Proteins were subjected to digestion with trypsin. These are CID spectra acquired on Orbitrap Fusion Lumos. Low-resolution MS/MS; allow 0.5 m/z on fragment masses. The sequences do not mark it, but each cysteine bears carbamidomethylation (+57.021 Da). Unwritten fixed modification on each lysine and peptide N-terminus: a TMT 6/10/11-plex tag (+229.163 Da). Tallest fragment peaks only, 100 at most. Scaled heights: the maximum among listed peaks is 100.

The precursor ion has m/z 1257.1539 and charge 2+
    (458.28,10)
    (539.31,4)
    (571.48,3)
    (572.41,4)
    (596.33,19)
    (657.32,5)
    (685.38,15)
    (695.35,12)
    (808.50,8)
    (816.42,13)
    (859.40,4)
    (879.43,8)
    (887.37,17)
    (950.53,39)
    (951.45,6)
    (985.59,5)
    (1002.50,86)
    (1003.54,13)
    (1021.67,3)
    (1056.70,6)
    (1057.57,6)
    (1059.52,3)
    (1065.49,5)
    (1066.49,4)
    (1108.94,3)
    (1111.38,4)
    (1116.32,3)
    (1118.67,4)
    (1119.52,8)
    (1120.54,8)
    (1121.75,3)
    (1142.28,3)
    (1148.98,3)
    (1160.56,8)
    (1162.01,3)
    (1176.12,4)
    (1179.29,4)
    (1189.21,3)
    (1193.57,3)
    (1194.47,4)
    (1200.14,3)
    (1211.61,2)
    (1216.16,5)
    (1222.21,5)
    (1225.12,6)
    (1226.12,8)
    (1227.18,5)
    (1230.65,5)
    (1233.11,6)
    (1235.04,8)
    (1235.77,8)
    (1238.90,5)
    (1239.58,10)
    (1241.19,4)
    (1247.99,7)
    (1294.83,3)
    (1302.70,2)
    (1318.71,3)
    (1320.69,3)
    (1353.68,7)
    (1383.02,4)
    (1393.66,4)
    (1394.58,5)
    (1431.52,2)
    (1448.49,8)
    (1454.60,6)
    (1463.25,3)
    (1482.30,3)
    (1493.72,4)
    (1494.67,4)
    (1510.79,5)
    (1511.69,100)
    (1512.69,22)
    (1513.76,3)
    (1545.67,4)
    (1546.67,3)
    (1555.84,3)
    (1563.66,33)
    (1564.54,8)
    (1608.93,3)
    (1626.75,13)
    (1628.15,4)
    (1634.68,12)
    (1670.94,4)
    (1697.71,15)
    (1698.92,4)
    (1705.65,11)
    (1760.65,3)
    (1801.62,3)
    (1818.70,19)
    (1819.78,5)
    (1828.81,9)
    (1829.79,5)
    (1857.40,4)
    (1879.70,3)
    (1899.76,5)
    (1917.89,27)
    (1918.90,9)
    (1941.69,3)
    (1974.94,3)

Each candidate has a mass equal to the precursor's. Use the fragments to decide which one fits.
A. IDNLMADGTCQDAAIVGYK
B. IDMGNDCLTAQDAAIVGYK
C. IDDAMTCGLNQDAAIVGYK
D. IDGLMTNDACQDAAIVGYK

Candidate A, IDNLMADGTCQDAAIVGYK.

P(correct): 99%
What each peak is: 1511.69 = y12, 1002.50 = b7, 950.53 = y7, 1563.66 = b12, 1917.89 = b16, 1512.69 = y12 iso1, 596.33 = y3, 1818.70 = b15, 887.37 = b6, 1697.71 = y14, 685.38 = b4, 1003.54 = b7 iso1, 1626.75 = y13, 816.42 = b5, 1634.68 = b13, 695.35 = y4, 1705.65 = b14, 458.28 = b2, 1828.81 = y15, 1918.90 = b16 iso1, 1448.49 = b11, 1564.54 = b12 iso1, 808.50 = y5, 1160.56 = b9, 879.43 = y6, 1353.68 = y10, 951.45 = y7 iso1, 1065.49 = y8, 985.59 = b7-NH3, 657.32 = a4, 1829.79 = y15 iso1, 1819.78 = b15 iso1, 572.41 = b3, 1545.67 = b12-H2O, 539.31 = y2, 1493.72 = y12-H2O, 1066.49 = y8 iso1, 859.40 = a6, 1974.94 = b17, 1059.52 = b8, 1193.57 = y9, 1320.69 = b10, 1431.52 = b11-NH3